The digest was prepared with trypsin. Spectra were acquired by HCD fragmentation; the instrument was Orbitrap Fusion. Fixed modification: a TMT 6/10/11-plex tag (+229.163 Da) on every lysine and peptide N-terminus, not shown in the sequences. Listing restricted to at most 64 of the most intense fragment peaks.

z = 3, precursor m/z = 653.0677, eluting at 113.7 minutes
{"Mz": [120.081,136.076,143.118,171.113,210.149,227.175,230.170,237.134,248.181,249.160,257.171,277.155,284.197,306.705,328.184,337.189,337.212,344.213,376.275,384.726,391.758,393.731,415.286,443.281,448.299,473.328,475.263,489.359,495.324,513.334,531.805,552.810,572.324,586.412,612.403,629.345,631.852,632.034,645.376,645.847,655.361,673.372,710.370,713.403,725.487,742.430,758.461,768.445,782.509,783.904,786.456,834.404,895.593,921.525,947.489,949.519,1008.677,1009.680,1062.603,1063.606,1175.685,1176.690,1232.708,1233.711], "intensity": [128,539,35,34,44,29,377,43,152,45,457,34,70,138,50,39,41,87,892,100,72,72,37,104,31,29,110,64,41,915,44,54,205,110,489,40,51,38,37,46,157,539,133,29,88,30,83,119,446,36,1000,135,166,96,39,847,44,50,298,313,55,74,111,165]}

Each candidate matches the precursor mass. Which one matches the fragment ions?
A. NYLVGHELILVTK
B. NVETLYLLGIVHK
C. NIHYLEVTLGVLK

Candidate B.

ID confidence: 99%
Identified fragments: y1 = 376.275, y2 = 513.334, y2^2 = 257.171, y3 = 612.403, y3^2 = 306.705, y4 = 725.487, y5 = 782.509, y5^2 = 391.758, y6 = 895.593, y6^2 = 448.299, y7 = 1008.677, b1 = 344.213, b2 = 443.281, b3 = 572.324, b4 = 673.372, b5 = 786.456, b6 = 949.519, b7 = 1062.603, b8 = 1175.685, b9 = 1232.708, y2-H2O = 495.324, b4-H2O = 655.361, b5-H2O = 768.445, a2 = 415.286, a4 = 645.376, a5 = 758.461, a6 = 921.525, int LG-CO = 143.118, int LG = 171.113, int LL = 227.175, int VH = 237.134, int LY-CO = 249.160, int LY = 277.155, int LLG = 284.197, imm. Y = 136.076, cleaved tag = 230.170, y7 isotope = 1009.680, b7 isotope = 1063.606, b8 isotope = 1176.690, b9 isotope = 1233.711